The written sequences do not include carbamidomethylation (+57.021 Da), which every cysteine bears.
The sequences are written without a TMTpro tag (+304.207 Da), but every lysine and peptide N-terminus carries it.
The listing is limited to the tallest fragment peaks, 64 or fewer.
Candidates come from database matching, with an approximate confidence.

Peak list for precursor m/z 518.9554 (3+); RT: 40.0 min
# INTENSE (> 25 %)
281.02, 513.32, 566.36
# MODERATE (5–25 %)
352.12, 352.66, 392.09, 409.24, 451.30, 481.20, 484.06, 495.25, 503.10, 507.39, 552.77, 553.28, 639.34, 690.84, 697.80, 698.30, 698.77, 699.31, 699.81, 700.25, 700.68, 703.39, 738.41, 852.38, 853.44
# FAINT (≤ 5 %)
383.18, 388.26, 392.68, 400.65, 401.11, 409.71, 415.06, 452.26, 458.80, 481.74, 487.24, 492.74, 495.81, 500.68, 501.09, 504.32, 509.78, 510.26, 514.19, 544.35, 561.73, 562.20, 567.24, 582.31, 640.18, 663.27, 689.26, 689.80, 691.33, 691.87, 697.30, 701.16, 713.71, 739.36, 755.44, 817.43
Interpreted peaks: 513.32: precursor-H2O+++, 566.36: y2, 352.12: y3++, 552.77: b8++, 852.38: b6, 409.24: y4++, 451.30: y1, 495.25: b7++, 738.41: b5, 639.34: b4, 703.39: y3, 853.44: b6 13C, 739.36: b5 13C, 567.24: y2 13C, 452.26: y1 13C, 582.31: b3, 817.43: y4, 458.80: y5++, 640.18: b4 13C
Sequences that fit:
1. GGYGVNHDK [0.99]
PTMs: only the fixed ones | Error: -0.2 ppm | Matched intensity: 50% | From protein: N-acylneuraminate cytidylyltransferase (KY5_4997, A0A291QF02) | Order not shown by the fragments: G1-Y3

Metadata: Sample origin: Streptomyces formicae. The study examines how the formicamycin biosynthetic gene cluster in Streptomyces formicae is regulated by its pathway-specific regulators, including the redox-sensitive MarR-family repressor ForJ. Whole-cell proteomics compared wild type with a forJ deletion mutant grown on solid medium, using TMT16plex multiplexing with high-pH reversed-phase fractionation. Digestion of the proteins employed trypsin. Fragmentation: CID; instrument: Orbitrap Eclipse. The fragment scans are low resolution (about ±0.5 m/z).